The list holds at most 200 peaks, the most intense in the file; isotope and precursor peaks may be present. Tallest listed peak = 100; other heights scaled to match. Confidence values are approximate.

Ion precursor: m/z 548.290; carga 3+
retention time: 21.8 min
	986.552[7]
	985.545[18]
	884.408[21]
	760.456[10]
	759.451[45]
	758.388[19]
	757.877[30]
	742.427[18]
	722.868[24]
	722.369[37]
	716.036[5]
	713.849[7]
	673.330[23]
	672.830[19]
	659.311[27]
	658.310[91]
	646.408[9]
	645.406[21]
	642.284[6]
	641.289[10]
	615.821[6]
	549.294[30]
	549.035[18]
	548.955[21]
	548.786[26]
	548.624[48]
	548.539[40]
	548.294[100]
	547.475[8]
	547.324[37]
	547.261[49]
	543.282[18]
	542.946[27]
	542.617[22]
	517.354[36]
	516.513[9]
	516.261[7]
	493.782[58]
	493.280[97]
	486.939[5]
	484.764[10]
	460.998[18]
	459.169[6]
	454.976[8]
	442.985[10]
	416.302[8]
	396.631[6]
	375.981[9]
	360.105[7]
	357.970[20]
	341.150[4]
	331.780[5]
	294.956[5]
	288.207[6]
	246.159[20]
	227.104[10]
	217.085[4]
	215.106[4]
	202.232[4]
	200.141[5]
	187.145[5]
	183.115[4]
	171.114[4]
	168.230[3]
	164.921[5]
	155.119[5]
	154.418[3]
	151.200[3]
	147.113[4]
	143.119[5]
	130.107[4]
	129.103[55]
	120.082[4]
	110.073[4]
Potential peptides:
- KAVDEDPENQTLRK (confident, 99%)
Calculated mass: 1641.8322 Da
Intensity explained: 58%
Measured neutral mass: 1641.848 Da
Assignments:
- 129.10: y1-H2O
- 130.11: y1-H2O isotope
- 143.12: int(AV-CO)
- 147.11: y1
- 171.11: int(AV)
- 183.12: b2-NH3
- 200.14: b2
- 215.11: int(VD)
- 227.10: int(PE)
- 341.15: int(PEN)
- 360.11: int(DED)
- 416.30: y3
- 484.76: y8-NH3++
- 493.28: y8++
- 493.78: y8++ isotope
- 517.35: y4
- 542.62: parent-NH3+++
- 542.95: parent-NH3+++ isotope
- 543.28: parent-NH3+++ 2nd isotope
- 641.29: b6-NH3
- 645.41: y5
- 646.41: y5 isotope
- 658.31: b6
- 659.31: b6 isotope
- 672.83: y11++
- 673.33: y11++ isotope
- 713.85: y12-NH3++
- 722.37: y12++
- 722.87: y12++ isotope
- 742.43: y6-NH3
- 757.88: y13++
- 759.45: y6
- 760.46: y6 isotope
- 884.41: b8
- 985.55: y8
- 986.55: y8 isotope

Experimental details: The sample analysed here came from Homo sapiens. The proteins underwent trypsin digestion. Fragmentation type: HCD.